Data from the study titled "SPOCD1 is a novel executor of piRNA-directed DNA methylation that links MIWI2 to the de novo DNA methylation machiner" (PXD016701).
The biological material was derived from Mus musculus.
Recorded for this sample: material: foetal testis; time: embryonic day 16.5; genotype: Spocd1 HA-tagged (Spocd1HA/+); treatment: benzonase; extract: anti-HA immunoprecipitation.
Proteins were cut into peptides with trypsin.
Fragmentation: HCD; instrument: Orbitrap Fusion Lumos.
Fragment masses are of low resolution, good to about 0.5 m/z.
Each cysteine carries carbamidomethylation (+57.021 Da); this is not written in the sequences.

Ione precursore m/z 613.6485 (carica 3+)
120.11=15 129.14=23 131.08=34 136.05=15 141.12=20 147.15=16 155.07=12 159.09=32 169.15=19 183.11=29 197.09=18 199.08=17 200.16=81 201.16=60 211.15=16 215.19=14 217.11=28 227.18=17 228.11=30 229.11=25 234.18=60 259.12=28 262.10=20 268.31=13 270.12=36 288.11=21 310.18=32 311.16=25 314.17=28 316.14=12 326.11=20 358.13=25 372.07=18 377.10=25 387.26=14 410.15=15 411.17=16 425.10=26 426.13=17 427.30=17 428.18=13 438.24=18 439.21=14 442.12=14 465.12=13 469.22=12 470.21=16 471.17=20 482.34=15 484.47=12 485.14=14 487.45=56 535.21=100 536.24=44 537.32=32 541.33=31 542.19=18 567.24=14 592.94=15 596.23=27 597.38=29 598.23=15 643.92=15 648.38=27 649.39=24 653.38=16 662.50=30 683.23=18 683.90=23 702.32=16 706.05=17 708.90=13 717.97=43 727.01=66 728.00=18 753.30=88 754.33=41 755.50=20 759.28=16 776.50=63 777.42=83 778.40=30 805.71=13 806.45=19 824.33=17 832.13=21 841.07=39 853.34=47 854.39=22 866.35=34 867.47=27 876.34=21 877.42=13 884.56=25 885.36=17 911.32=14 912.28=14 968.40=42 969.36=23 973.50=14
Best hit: NFYKPSEPVEIPQYK
Estimated confidence: 99%
Other possibilities: none
Modified residues: none
Mass error: -0.7 ppm
Intensity explained: 26%
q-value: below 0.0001
Protein match: Piwi-like protein 4 (Piwil4, Q8CGT6)
Protein positions: 220-234
Annotation: 147.15 y1, 310.18 y2, 438.24 y3, 535.21 y4, 648.38 y5, 777.42 y6, 876.34 y7, 973.50 y8, 487.45 y8++, 262.10 b2, 425.10 b3, 866.35 b7, 482.34 b8++, 596.23 b10++, 234.18 a2, 643.92 y11++ or b11-H2O++, 120.11 F immonium, 136.05 Y immonium, 536.24 y4 M+1, 778.40 y6 M+1, 877.42 y7 M+1